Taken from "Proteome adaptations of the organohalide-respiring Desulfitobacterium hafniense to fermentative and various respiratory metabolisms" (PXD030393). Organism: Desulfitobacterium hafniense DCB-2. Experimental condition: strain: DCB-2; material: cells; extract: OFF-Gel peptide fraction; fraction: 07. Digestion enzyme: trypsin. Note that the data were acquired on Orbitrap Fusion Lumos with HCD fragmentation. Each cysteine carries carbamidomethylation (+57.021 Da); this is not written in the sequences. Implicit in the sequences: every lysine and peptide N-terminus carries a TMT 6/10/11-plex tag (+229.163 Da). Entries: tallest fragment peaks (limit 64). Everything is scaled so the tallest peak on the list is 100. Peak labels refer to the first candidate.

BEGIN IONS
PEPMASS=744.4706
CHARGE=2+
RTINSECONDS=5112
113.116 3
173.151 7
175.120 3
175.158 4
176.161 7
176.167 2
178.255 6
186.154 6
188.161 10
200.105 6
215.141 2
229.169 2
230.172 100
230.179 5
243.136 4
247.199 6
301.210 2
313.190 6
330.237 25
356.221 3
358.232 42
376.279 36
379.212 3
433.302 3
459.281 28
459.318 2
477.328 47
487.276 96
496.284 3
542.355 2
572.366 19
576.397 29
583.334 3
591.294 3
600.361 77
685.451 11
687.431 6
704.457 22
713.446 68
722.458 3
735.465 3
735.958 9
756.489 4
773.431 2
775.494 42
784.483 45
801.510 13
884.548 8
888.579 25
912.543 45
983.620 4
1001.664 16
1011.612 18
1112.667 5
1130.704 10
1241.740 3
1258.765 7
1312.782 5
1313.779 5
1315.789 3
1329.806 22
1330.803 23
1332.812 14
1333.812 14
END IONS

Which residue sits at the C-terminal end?
K (lysine).

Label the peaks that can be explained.
y1 +K at 376.279; y2 +T at 477.328; y3 +V at 576.397; y4 +Q at 704.457; y5 +A at 775.494; y6 +L at 888.579; y7 +L at 1001.664; y8 +E at 1130.704; b1 +Q at 358.232; b2 +E at 487.276; b3 +L at 600.361; b4 +L at 713.446; b5 +A at 784.483; b6 +Q at 912.543; b7 +V at 1011.612; b8 +T at 1112.667; y2-H2O at 459.318; y4-NH3 at 687.431; b3-NH3 at 583.334; a1 at 330.237; a2 at 459.281; a3 at 572.366; a4 at 685.451; a5 at 756.489; a6 at 884.548; a7 at 983.620; p-H2O^2 at 735.465; p-NH3^2 at 735.958; internal-AQ at 200.105; internal-EL-CO at 215.141; internal-EL at 243.136; internal-LAQ at 313.190; internal-ELL at 356.221; whole tag at 230.172

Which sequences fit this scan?
QELLAQVTK - 99%

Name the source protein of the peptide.
Ribonuclease, Rne/Rng family (Dhaf_4339, B8FUS4), residues 99 to 107.

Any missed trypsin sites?
No site was missed.